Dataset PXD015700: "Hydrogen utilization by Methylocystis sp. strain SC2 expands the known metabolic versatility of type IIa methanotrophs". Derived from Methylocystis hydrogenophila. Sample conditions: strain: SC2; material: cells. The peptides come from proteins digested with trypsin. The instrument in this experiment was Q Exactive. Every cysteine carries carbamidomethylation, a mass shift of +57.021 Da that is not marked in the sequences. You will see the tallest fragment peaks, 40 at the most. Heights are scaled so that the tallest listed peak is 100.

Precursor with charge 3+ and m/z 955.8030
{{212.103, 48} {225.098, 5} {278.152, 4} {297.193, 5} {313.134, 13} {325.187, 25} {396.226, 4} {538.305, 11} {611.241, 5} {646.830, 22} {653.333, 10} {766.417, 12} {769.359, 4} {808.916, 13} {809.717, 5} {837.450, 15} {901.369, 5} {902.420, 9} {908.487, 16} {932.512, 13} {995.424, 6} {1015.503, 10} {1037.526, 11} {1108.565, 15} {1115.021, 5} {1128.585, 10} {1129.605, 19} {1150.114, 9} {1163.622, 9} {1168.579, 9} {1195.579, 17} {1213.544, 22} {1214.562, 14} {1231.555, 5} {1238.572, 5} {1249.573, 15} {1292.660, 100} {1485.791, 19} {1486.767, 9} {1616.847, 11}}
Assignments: {"y2": 278.152, "y4": 538.305, "y5": 653.333, "y6": 766.417, "y7": 837.450, "y8": 908.487, "y9": 1037.526, "y10": 1108.565, "y11": 1195.579, "y12": 1292.660, "y12++": 646.830, "y15": 1616.847, "y15++": 808.916, "b14": 1249.573, "b14-H2O": 1231.555, "PN internal": 212.103, "PNL internal": 325.187, "APNL internal": 396.226}
Candidate: AGLSTSVGDEGGFAPNLPSAEAALDFIMK, 0.90
Chemical formula: C126H197N31O43S; Theoretical neutral mass: 2864.3902 Da; Precursor mass error: -1.1 ppm; Cleavages seen: 11 of 28; Protein: Enolase (eno, A0A3G8M187); Measured neutral mass: 2864.387 Da